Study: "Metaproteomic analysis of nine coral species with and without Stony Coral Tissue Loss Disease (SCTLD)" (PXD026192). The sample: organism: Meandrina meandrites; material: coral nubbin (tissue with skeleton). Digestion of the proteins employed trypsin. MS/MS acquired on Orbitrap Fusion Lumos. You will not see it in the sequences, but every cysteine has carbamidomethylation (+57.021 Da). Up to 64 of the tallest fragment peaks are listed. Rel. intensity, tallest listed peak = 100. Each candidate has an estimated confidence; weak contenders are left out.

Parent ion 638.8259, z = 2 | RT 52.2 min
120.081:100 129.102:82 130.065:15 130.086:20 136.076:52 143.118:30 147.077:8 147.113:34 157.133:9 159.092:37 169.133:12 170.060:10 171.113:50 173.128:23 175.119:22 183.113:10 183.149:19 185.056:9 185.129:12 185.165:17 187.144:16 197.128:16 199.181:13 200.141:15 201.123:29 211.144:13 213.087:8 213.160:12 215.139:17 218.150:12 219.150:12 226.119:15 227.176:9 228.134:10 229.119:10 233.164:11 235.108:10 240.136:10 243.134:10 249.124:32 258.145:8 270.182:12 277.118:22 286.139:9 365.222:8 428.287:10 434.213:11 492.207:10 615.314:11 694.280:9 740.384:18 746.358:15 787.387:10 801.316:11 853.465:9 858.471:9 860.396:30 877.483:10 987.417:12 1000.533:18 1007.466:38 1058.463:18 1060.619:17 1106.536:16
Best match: VAVFNMSYFAK, confident, 99%
Chemical formula: C61H89N13O15S
Theoretical neutral mass: 1275.6322 Da
Matched intensity: 46%
Bonds covered: 8 of 10
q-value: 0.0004
Marked peaks: 120.081 -> immonium F, 129.102 -> y1-H2O, 136.076 -> immonium Y, 171.113 -> b2, 1007.466 -> y8, 147.113 -> y1, 860.396 -> y7, 143.118 -> a2, 201.123 -> y2-NH3, 130.086 -> y1-NH3, 1106.536 -> y9, 200.141 -> y2-H2O, 746.358 -> y6, 270.182 -> b3, 218.150 -> y2, 615.314 -> y5, 365.222 -> y3